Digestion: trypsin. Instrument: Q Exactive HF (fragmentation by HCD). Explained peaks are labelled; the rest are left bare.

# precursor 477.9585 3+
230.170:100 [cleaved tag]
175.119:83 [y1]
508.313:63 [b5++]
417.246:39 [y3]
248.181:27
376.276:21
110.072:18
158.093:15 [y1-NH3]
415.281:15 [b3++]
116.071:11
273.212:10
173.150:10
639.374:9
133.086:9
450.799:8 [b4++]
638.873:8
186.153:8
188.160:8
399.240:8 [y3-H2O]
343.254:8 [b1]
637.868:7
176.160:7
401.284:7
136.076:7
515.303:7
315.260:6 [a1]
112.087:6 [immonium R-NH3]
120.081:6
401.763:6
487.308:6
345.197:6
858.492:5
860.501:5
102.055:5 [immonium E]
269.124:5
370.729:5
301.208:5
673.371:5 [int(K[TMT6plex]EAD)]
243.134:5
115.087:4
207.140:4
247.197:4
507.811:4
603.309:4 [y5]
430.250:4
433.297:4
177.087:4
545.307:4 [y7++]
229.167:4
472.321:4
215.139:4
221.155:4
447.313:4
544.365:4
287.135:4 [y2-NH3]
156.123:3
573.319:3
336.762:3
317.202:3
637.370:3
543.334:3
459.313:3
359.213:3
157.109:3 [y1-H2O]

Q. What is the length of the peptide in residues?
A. The peptide is 8 residues long.

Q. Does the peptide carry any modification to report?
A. Yes - a TMT 6/10/11-plex tag on the N-terminus and a TMT 6/10/11-plex tag on K2.

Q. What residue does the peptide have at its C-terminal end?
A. The residue is arginine (R).

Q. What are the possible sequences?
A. [TMT6plex]-LK[TMT6plex]EADIER
Conf.: 0.95

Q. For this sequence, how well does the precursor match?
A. Referenced to the computed m/z of 477.9572, the error is +2.6 ppm.

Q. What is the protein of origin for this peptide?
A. AAA+ ATPase domain-containing protein (EMIHUDRAFT_468866, R1EWL5), residues 70 to 77; the same sequence is also encoded elsewhere (other genes: 2).